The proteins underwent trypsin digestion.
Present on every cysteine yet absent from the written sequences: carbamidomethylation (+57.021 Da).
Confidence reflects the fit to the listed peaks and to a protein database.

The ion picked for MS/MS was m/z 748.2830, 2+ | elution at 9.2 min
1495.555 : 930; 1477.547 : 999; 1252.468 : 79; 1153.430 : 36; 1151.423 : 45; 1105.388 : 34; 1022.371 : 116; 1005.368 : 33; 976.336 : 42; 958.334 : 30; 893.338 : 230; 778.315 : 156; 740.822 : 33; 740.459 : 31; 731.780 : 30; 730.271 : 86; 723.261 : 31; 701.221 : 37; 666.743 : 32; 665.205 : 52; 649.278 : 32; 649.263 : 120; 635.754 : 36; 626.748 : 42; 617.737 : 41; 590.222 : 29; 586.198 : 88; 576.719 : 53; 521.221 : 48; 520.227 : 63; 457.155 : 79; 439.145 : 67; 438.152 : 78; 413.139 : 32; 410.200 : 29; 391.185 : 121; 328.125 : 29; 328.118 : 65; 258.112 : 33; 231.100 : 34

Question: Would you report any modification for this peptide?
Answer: No modifications to list.

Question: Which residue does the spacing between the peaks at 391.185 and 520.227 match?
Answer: A difference of 129.042 is observed; it matches glutamate (E), residue mass 129.043.

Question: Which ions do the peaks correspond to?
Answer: p at 1495.555; y7 at 893.338; y6 at 778.315; y3 at 391.185; y5 at 649.263; y8 at 1022.371; b5-NH3 at 586.198; y10 at 1252.468; b4-NH3 at 457.155; b3-NH3 at 328.118; y4 at 520.227; y9 at 1151.423; y10(2+) at 626.748; b8 at 976.336; y10-H2O(2+) at 617.737; b6-NH3 at 701.221; b9 at 1105.388; y8-NH3 at 1005.368; b8-H2O at 958.334

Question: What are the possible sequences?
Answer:
* QDTEEDEEEDEK | high, 99%

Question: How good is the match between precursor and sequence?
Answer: By calculation the m/z is 748.2814, which means an error of +2.2 ppm.

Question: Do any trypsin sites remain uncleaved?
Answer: There are none.

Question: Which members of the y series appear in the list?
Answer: y3, y4, y5, y6, y7, y8, y9 and y10.